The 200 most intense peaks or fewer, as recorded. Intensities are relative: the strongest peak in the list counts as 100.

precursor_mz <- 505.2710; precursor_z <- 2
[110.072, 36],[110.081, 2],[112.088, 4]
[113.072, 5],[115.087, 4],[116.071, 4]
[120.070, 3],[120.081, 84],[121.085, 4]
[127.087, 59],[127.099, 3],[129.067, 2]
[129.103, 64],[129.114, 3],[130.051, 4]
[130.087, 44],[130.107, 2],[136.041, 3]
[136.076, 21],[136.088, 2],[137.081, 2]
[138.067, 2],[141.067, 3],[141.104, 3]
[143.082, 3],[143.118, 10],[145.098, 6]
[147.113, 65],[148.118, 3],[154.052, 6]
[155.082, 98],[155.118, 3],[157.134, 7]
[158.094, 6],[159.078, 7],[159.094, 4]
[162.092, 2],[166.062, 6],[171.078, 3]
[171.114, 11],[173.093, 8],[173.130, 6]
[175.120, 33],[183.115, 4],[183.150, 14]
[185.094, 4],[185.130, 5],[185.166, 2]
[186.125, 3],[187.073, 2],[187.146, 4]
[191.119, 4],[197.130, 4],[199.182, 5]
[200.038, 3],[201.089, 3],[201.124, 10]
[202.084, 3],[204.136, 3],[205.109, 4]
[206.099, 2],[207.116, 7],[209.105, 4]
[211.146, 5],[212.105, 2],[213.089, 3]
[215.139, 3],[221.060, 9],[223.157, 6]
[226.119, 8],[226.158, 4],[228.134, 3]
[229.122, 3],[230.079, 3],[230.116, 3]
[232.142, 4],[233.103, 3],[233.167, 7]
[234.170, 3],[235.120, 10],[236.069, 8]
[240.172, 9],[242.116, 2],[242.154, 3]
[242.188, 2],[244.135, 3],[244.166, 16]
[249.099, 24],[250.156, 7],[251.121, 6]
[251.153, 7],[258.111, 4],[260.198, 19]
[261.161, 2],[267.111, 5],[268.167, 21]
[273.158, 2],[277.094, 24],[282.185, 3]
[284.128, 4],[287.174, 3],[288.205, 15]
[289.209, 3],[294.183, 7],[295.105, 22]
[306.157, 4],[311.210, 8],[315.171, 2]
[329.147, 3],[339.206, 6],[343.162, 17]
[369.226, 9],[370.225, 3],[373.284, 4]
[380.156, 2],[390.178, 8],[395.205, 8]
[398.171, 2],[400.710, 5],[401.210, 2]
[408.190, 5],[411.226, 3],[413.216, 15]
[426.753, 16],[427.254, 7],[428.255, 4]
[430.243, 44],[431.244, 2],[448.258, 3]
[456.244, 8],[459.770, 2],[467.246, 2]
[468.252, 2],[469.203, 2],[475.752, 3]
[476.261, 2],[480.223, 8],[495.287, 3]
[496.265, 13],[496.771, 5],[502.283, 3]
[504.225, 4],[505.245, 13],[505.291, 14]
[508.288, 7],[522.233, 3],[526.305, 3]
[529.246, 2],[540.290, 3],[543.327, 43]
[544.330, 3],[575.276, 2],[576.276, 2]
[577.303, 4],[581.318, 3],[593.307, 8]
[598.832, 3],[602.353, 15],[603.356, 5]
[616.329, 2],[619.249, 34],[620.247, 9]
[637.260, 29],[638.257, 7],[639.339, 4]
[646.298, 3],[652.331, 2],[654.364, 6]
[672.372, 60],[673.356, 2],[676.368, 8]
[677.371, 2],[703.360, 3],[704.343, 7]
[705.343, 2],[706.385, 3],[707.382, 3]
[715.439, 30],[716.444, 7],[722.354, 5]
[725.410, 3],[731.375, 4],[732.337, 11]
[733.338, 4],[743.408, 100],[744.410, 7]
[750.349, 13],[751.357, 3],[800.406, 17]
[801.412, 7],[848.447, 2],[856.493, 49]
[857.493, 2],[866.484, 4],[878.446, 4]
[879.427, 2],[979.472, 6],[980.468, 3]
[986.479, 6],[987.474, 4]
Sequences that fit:
1. (ac)-DHINDIIK - 0.85
2. another sequence or form - 0.15
Modifications: acetylation on the N-terminus
Theoretical neutral mass: 1008.5240 Da
Precursor error: +3.4 ppm
Share of listed intensity explained: 29%
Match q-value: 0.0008
Taxon: Homo sapiens
Neutral mass: 1008.527 Da
Order not shown by the fragments: none
Annotation:
imm H	110.072
y1-H2O	129.103
a1	130.051
y1-NH3	130.087
y1	147.113
y1 M+1	148.118
y2-H2O	242.188
y2	260.198
a2	267.111
b2-H2O	277.094
b2	295.105
IND internal	343.162
y3	373.284
b3-H2O	390.178
b3	408.190
y7++	426.753
y7++ M+1	427.254
INDI internal	456.244
HIND internal	480.223
prec-H2O++	496.265
prec-H2O++ M+1	496.771
b4	522.233
y5	602.353
y5 M+1	603.356
b5-H2O	619.249
b5-H2O M+1	620.247
b5	637.260
b5 M+1	638.257
y6	715.439
y6 M+1	716.444
a6	722.354
b6-H2O	732.337
b6-H2O M+1	733.338
b6	750.349
b6 M+1	751.357

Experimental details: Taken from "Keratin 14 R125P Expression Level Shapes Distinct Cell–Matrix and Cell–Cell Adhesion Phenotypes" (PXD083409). The biological source of the sample is Homo sapiens. Conditions of this sample: material: integrin adhesion complexes from keratinocytes; time: 72 h culture; extract: DTBP-crosslinked integrin adhesion complex isolation, in-gel trypsin digestion. The proteins had been digested by trypsin. The data come from Q Exactive HF.